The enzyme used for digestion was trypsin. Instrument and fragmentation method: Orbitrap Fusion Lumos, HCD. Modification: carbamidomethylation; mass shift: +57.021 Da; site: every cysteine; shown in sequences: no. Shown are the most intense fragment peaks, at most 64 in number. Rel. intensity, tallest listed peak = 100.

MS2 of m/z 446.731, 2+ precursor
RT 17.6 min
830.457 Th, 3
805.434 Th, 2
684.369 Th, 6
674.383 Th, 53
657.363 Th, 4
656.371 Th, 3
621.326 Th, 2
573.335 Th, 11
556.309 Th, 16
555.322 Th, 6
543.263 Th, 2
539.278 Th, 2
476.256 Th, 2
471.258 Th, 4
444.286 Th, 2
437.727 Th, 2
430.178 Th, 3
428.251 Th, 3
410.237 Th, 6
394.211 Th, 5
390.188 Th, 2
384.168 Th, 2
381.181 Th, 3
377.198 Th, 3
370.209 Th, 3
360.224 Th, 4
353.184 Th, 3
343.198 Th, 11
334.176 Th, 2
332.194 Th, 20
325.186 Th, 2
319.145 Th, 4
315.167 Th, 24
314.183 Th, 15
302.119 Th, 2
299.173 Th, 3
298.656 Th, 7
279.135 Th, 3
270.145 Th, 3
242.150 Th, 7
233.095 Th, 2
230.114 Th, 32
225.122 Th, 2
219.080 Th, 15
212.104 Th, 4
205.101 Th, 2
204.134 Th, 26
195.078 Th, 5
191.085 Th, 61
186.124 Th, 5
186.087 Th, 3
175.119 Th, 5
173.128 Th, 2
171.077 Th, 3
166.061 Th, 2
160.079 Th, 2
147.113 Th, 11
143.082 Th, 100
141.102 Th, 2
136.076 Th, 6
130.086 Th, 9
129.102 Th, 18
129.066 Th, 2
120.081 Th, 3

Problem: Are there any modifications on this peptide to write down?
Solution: No modifications to list.

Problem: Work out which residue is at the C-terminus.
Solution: K, that is, lysine.

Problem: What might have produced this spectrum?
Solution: SMTQLQGK (prob. 99%)

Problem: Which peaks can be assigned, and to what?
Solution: 129.10 = y1-H2O, 130.09 = y1-NH3, 147.11 = y1, 186.09 = int QG, 186.12 = y2-H2O, 191.09 = a2, 204.13 = y2, 205.10 = int MT-CO, 212.10 = int TQ-H2O, 219.08 = b2, 230.11 = int TQ, 233.10 = int MT, 242.15 = int QL, 299.17 = int LQG, 302.12 = b3-H2O, 314.18 = y3-H2O, 315.17 = y3-NH3, 325.19 = int TQL-H2O, 332.19 = y3, 343.20 = int TQL, 370.21 = int QLQ, 394.21 = y7-H2O++, 428.25 = y4-NH3, 430.18 = b4-H2O, 437.73 = p-H2O++, 471.26 = int TQLQ, 543.26 = b5-H2O, 556.31 = y5-NH3, 573.34 = y5, 656.37 = y6-H2O, 657.36 = y6-NH3, 674.38 = y6

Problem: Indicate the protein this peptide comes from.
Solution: Hydroxyproline dehydrogenase (Prodh2, Q8VCZ9), residues 313 to 320.

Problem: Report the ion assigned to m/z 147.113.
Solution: m/z 147.113 represents y1, namely the last residue (K), charge 1+.

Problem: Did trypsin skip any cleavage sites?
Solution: None present.

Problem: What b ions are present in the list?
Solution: b2.